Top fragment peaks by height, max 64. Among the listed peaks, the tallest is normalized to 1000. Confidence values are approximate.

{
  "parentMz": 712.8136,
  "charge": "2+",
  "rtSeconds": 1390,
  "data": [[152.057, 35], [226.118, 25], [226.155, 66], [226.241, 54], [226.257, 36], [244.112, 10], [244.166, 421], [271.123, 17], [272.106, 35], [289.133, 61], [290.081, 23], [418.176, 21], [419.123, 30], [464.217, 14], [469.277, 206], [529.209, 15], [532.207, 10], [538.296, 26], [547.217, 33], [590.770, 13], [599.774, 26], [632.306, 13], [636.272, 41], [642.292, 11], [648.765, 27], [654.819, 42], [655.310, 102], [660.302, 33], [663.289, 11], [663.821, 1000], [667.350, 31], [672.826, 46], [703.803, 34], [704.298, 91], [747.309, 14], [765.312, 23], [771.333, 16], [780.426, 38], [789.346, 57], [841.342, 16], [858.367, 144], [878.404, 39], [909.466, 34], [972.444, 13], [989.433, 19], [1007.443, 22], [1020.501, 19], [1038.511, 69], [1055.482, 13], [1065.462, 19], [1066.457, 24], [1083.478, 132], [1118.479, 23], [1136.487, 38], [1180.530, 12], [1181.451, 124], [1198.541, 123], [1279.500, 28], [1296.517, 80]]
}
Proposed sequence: KC[+57.0215]EELES[+79.9663]PQPK
Conf.: very strong
Could also be: none in contention
PTMs: carbamidomethylation on C2 and phosphorylation on S7
Formula: C56H94N15O24PS
Calculated mass: 1423.6054 Da
Precursor error: +5.1 ppm
Bond coverage: 8 of 10
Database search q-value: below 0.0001
From protein: Protein PHOSPHATE STARVATION RESPONSE 1 (PHR1, Q94CL7)
Observed mass: 1423.613 Da
Residues the ladder does not order: P8-Q9, P10-K11
Identified fragments:
663.821: parent-H3PO4++
244.166: y2
469.277: y4
858.367: b7-H3PO4
1083.478: b9-H3PO4
1181.451: b9
1198.541: y10-H3PO4
704.298: parent-NH3++
1296.517: y10
1038.511: y9-H3PO4
226.155: y2-H2O
289.133: b2
789.346: b6
636.272: y5
878.404: y7
1136.487: y9
780.426: y7-H3PO4
272.106: b2-NH3
909.466: y8-H3PO4
703.803: parent-H2O++
547.217: b4
660.302: b5
419.123: C[+57.0215]EE internal
1279.500: y10-NH3
648.765: y10++
538.296: y5-H3PO4
599.774: y10-H3PO4++
226.118: PQ internal
765.312: y6
290.081: C[+57.0215]E internal
1118.479: y9-H2O
1007.443: y8
418.176: b3
989.433: y8-H2O
271.123: b2-H2O
771.333: b6-H2O
529.209: b4-H2O
747.309: y6-H2O
632.306: a5
590.770: b10-H3PO4++
1180.530: b10-H3PO4
642.292: b5-H2O
532.207: C[+57.0215]EEL internal

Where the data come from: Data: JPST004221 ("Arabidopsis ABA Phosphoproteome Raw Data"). Sample origin: Arabidopsis thaliana. Recorded for this sample: strain: Col-0; genotype: wild type; material: shoot; treatment: abscisic acid (ABA); dose: 50 µM; time: 90 min; extract: phosphopeptide enrichment (HAMMOC). The protease here was trypsin. MS/MS on Q Exactive, fragmentation by HCD.